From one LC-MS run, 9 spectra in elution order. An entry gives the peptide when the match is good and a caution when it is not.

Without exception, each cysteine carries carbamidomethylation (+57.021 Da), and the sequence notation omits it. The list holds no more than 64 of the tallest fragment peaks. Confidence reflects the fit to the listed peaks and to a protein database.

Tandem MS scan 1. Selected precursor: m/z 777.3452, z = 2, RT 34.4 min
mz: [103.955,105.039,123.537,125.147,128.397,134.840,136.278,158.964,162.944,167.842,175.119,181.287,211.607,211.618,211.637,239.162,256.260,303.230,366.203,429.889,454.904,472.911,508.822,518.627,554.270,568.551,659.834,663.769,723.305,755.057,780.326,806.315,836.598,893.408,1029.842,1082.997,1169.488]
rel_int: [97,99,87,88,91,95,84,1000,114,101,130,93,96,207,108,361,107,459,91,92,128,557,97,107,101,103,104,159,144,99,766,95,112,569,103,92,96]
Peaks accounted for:
175.119,y1 +R
723.305,y6
780.326,y7 +G
893.408,y8 +L
Peptide candidates:
#1 ATSGDTQLGGNDFDR: 0.90

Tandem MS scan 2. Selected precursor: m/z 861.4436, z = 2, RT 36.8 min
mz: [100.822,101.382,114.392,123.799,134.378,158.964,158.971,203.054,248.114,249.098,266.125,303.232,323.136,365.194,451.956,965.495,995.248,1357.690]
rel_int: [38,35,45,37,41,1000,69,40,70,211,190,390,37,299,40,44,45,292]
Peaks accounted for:
1357.690,y12
266.125,b2 +QH
365.194,b3 +V
248.114,b2-18
249.098,b2-17
Peptide candidates:
#1 QHVPVFVSEQMVGHK: 0.60

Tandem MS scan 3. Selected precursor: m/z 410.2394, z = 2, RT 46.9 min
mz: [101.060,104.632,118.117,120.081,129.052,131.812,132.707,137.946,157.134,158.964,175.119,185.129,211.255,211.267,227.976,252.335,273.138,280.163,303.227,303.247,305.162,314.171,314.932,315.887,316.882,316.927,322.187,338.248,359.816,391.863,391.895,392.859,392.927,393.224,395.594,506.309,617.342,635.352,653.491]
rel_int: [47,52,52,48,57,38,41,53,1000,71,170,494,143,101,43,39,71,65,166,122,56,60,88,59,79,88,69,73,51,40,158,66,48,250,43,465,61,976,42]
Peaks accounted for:
175.119,y1 +R
322.187,y2 +F
393.224,y3 +A
506.309,y4 +L
635.352,y5 +E
185.129,b2 +AL
314.171,b3 +E
305.162,y2-17
617.342,y5-18
157.134,a2
120.081,immonium F
Peptide candidates:
#1 ALELAFR: 0.85

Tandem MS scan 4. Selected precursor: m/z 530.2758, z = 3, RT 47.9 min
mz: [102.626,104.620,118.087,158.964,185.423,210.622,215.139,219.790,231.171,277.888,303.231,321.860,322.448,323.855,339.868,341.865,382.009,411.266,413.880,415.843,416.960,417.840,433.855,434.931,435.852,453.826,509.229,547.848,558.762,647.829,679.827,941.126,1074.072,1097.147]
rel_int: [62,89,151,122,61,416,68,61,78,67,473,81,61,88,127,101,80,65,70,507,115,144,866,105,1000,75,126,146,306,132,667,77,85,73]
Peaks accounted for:
118.087,y1 +V
231.171,y2 +L
509.229,b9^2
558.762,b10^2 +V
679.827,b12^2 +IE
Peptide candidates:
#1 RRGDNAEM(+15.99)AVIELV: 0.90

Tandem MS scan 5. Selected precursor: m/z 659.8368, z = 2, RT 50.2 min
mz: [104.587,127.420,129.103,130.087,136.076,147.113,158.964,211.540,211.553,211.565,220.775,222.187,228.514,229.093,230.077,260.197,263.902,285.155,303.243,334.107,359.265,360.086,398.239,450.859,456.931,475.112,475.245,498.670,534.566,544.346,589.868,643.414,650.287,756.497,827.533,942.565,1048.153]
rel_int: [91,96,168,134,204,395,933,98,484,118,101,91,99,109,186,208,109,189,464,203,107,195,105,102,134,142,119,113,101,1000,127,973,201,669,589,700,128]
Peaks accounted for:
147.113,y1 +K
260.197,y2 +L
359.265,y3 +V
544.346,y5 +GQ
643.414,y6 +V
756.497,y7 +L
827.533,y8 +A
942.565,y9 +D
230.077,b2 +DN
129.103,y1-18
130.087,y1-17
360.086,b3-17
475.112,b4-17
285.155,int VGQ
334.107,int M(+15.99)DA
398.239,int LVGQ
Peptide candidates:
#1 DNM(+15.99)DALVGQVLK: 0.99

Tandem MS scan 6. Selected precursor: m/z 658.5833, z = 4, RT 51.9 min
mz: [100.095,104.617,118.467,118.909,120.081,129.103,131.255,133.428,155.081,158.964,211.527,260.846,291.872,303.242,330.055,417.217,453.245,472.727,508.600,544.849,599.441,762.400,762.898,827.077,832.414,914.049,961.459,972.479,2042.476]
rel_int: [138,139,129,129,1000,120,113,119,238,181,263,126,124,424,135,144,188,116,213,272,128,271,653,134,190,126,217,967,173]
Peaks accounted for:
972.479,y8
762.400,y14^2
508.600,y14^3
832.414,b7
961.459,b8 +E
129.103,y1-18
472.727,b8-17^2
155.081,int PG
453.245,int PGLAN
120.081,immonium F
Peptide candidates:
#1 KLVETNM(+15.99)EFPGLANVPSHLEFDK: 0.60

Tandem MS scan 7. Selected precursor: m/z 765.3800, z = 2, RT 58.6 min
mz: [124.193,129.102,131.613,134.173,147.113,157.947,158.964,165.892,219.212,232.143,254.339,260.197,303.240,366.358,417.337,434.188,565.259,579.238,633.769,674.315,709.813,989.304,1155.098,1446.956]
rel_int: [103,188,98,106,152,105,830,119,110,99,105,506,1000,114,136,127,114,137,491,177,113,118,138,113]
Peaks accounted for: no ion series assigned
Peptide candidates: not identified

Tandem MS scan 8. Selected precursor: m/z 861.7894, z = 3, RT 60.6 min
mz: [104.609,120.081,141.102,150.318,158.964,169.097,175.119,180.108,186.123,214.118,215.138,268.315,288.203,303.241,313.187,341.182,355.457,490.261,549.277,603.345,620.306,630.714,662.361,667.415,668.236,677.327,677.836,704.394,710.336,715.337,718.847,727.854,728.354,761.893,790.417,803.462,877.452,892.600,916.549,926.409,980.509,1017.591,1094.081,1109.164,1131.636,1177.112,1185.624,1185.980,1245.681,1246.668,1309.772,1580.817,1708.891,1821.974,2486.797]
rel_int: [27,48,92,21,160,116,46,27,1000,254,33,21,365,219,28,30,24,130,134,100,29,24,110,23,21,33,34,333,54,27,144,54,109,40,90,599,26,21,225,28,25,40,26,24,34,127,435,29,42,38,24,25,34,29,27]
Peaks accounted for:
175.119,y1 +R
288.203,y2 +I
490.261,y4 +SD
603.345,y5 +I
704.394,y6 +T
803.462,y7 +V
916.549,y8 +I
1017.591,y9 +T
1131.636,y10 +N
1245.681,y11 +N
1580.817,y14 +STF
1708.891,y15 +Q
1821.974,y16 +I
1185.624,y22^2
214.118,b2 +NV
1177.112,y22-17^2
186.123,a2
215.138,int TI
341.182,int VPSG
549.277,int PSGVAH
120.081,immonium F
Peptide candidates:
#1 NVPSGVAHIQSTFNNTIVTISDIR: 0.99

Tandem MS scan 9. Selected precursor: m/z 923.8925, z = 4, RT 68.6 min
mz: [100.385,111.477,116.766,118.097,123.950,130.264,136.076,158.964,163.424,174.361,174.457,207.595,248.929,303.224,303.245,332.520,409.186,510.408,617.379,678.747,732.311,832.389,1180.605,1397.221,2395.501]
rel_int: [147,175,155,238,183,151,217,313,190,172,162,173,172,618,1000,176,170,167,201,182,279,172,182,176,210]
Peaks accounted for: no ion series assigned
Peptide candidates: unidentified

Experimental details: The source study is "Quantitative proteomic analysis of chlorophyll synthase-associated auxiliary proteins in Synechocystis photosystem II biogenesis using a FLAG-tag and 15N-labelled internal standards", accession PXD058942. Organism: Synechocystis sp. PCC 6803. Conditions of this sample: strain: FLAG-ChlG/ΔchlG/ΔhliC; genotype: FLAG-tagged ChlG, chlG deletion, hliC knockout; material: thylakoid membranes; treatment: high light (300 µmol photons m-2 s-1); time: 2 h high light; medium: BG11; extract: anti-FLAG pulldown of FLAG-ChlG complexes. Proteins were digested with trypsin. Instrument = Q Exactive HF.